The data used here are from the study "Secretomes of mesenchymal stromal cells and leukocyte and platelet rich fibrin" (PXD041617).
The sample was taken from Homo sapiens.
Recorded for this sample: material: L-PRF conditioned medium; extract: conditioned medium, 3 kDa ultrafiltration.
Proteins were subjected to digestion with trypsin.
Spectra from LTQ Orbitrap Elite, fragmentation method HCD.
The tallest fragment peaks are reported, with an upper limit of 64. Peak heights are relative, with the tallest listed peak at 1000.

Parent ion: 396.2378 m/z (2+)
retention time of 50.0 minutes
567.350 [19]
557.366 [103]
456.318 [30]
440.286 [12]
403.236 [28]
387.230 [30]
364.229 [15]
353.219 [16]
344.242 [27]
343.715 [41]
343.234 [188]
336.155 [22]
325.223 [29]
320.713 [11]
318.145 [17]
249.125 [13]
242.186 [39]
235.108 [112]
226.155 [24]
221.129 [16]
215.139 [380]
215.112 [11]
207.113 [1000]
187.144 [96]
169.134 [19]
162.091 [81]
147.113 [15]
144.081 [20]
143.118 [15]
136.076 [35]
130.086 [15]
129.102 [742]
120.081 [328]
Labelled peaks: 215.14 -> y2, 343.23 -> y3, 456.32 -> y4, 557.37 -> y5, 235.11 -> b2, 336.16 -> b3, 325.22 -> y3-H2O, 343.72 -> y6-H2O++, 318.15 -> b3-H2O, 207.11 -> a2, 387.23 -> parent-H2O++, 221.13 -> int FT-CO, 226.16 -> int KP, 242.19 -> int IK, 249.13 -> int FT, 440.29 -> int TIKP, 120.08 -> Imm-F
Top hit: SFTIKPV
Certainty: strong, 95%
Modified residues: none; Backbone bonds with an ion: 4 of 6; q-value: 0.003; Organism: Homo sapiens